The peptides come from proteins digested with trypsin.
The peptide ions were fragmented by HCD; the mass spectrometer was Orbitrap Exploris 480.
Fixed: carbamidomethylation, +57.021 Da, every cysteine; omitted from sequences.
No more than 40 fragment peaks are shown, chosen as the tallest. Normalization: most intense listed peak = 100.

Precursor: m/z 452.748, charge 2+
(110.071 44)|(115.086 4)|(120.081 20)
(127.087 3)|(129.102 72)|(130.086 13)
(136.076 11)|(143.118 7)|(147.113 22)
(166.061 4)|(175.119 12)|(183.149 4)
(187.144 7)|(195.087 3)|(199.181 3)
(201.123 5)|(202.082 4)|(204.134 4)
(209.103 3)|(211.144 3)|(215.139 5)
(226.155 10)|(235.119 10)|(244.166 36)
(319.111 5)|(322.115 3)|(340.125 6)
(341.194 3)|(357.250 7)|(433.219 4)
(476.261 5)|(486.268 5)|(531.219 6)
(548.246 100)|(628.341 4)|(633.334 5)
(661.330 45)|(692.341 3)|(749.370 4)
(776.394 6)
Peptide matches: {"RFEDLPK": "95%"}
Monoisotopic mass: 903.4814 Da
Intensity explained: 67%
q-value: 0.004
Observed mass: 903.481 Da
Order taken from the database: R1-E3
Explained peaks:
147.113: y1
244.166: y2
357.250: y3
433.219: b3
548.246: b4
661.330: b5
129.102: y1-H2O
130.086: y1-NH3
226.155: y2-H2O
531.219: b4-NH3
633.334: a5
183.149: int. LP-CO
211.144: int. LP
120.081: imm(F)